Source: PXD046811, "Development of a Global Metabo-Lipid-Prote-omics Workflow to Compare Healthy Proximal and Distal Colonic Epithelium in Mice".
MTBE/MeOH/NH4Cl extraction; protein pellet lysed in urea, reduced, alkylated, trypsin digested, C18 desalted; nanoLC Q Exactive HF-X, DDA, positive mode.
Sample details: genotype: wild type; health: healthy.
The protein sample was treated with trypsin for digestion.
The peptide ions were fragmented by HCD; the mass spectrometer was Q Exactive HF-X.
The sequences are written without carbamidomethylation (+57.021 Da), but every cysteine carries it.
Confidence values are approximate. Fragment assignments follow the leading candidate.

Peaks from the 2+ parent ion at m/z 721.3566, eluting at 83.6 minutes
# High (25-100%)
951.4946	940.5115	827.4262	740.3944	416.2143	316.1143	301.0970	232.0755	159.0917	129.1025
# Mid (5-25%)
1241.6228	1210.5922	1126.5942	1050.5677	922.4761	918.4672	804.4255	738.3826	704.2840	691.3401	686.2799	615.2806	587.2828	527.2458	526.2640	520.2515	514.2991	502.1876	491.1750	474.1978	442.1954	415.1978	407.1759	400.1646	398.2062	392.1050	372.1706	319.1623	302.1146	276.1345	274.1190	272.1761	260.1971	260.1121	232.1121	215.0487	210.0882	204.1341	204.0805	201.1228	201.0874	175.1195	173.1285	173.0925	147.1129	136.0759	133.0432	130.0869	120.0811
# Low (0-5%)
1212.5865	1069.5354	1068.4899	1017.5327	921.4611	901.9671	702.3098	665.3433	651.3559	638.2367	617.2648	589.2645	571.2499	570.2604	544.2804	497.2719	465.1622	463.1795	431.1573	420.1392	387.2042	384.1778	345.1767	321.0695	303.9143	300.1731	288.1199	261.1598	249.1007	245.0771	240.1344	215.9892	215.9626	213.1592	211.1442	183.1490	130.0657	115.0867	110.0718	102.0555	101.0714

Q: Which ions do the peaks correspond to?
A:
imm. E	102.0555
imm. W	159.0917
a2	173.0925
y1	175.1195
b2	201.0874
a3	288.1199
b3	316.1143
int. WLS	387.2042
int. DWL	415.1978
int. EDW	431.1573
y4-NH3	497.2719
y4	514.2991
a5	587.2828
b5	615.2806
b6	702.3098
y6	740.3944
y7	827.4262
y8	940.5115
y9	1126.5942
y10	1241.6228

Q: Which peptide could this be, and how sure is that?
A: AEDWLSPEPLER [strong]

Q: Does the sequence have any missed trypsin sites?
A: No site was missed.

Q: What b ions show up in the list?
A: b2, b3, b5 and b6.